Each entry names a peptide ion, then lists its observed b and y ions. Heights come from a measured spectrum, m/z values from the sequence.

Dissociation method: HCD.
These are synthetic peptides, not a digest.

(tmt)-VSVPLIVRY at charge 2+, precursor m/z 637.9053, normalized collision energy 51
182.081 1 y1
329.239 38 b1
338.182 7 y2
416.271 86 b2
437.251 4 y3
515.339 100 b3
550.335 2 y4
612.392 10 b4
725.476 15 b5
760.472 3 y6
838.560 1 b6
946.572 1 y8

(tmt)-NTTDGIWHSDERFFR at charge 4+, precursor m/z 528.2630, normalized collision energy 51
175.119 92 y1
235.132 1 y3(2+)
313.182 19 y4(2+)
322.187 26 y2
344.213 100 b1
365.177 2 y8(3+)
377.703 72 y5(2+)
435.217 5 y6(2+)
445.261 51 b2
469.256 45 y3
478.733 13 y7(2+)
546.308 17 b3
547.262 12 y8(2+)
661.335 97 b4
718.357 64 b5
831.441 6 b6
956.458 1 y7

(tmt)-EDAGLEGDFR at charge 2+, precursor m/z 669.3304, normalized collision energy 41
175.119 48 y1
322.187 100 y2
359.213 16 b1
437.214 2 y3
474.240 41 b2
494.236 15 y4
545.277 11 b3
602.298 42 b4
623.278 3 y5
715.382 20 b5
736.362 1 y6
793.384 6 y7
844.425 8 b6
864.421 29 y8
901.446 5 b7
979.448 6 y9
1016.473 17 b8
1163.542 2 b9

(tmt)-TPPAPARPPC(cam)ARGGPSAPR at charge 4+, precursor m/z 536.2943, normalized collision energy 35
175.119 19 y1
264.150 6 y5(2+)
272.172 6 y2
331.218 57 b1
343.209 3 y3
408.208 11 y12(3+)
428.271 8 b2
430.241 5 y4
460.242 2 y13(3+)
460.779 31 b7(2+)
501.280 11 b12(3+)
509.306 2 b8(2+)
516.272 5 y15(3+)
527.294 10 y5
539.294 5 b14(3+)
539.951 3 y16(3+)
563.283 11 y11(2+)
572.302 11 y17(3+)
584.315 8 y6
596.361 42 b4
600.656 16 b16(3+)
604.653 100 y18(3+)
611.809 95 y12(2+)
624.335 30 b17(3+)
637.847 5 b10(2+)
641.337 22 y7
656.686 8 b18(3+)
673.366 6 b11(2+)
764.450 3 b6
857.950 8 y17(2+)
906.476 4 y18(2+)

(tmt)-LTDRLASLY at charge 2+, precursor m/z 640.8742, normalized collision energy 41
182.081 49 y1
295.165 25 y2
343.254 65 b1
358.219 91 b4(2+)
382.197 2 y3
414.761 11 b5(2+)
444.302 42 b2
450.279 28 b6(2+)
493.795 63 b7(2+)
550.337 30 b8(2+)
715.430 7 b4
722.420 100 y6
837.446 12 y7
899.551 7 b6
938.494 42 y8
986.583 11 b7

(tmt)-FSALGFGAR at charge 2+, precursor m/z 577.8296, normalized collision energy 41
175.119 100 y1
246.156 6 y2
303.178 10 y3
377.239 34 b1
450.246 8 y4
464.271 44 b2
507.267 11 y5
535.308 78 b3
620.352 12 y6
648.392 37 b4
691.389 14 y7
705.413 85 b5
778.421 36 y8
852.482 12 b6
909.503 19 b7

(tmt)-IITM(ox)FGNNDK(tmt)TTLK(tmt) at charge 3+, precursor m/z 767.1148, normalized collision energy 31
343.254 45 b1
376.276 18 y1
456.338 27 b2
524.860 100 y5(2+)
557.386 9 b3
590.407 9 y3
691.455 9 y4
724.927 9 y9(2+)
798.461 18 y10(2+)
922.503 9 y12(2+)
979.045 18 y13(2+)
1251.624 9 b9

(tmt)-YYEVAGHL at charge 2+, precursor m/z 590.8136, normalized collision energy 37
269.161 72 y2
326.182 24 y3
393.234 35 b1
397.219 12 y4
496.288 3 y5
525.266 7 b7(2+)
556.297 23 b2
685.339 100 b3
784.408 60 b4
788.394 2 y7
855.445 53 b5
912.466 90 b6